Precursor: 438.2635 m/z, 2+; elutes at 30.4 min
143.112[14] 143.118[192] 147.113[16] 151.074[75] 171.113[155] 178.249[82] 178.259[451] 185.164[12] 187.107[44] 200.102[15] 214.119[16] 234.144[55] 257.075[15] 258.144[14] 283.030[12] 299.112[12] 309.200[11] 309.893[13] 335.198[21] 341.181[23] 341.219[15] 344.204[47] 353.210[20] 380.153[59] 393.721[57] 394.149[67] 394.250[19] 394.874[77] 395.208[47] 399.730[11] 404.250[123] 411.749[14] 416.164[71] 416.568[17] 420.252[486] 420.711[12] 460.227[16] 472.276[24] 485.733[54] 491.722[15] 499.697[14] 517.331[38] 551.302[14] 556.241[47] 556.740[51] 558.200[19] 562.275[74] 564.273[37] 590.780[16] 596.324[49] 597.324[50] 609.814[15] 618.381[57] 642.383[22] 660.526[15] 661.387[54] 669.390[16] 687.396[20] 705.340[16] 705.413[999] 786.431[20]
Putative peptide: AVSTLGISK (confident)
Modifications: none; Precursor error: +0.1 ppm; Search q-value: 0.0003; Source protein: Inactive hydroxysteroid dehydrogenase-like protein 1 (HSDL1, Q3SXM5); Location: 279-287; Protein's organism: Homo sapiens; Order taken from the database: A1-V2, G6-I7
Ion assignments: 143.12 (a2); 147.11 (y1); 171.11 (b2); 187.11 (internal VS); 234.14 (y2); 258.14 (b3); 341.18 (b4-H2O); 344.20 (y7-H2O++); 353.21 (y7++); 404.25 (y4); 472.28 (b5); 517.33 (y5); 618.38 (y6); 642.38 (b7); 687.40 (y7-H2O); 705.41 (y7)

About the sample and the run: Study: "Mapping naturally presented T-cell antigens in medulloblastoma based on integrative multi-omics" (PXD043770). organism=Homo sapiens. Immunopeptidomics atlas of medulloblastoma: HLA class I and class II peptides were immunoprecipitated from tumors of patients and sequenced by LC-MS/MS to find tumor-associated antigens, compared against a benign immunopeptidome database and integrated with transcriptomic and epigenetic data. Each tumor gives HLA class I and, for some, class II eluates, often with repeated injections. Sample details: material: brain tumor tissue; clinical group: medulloblastoma; extract: HLA class I immunoprecipitation (W6/32). The peptides were analyzed without enzymatic digestion. Acquisition details: instrument Orbitrap Fusion Lumos, fragmentation CID.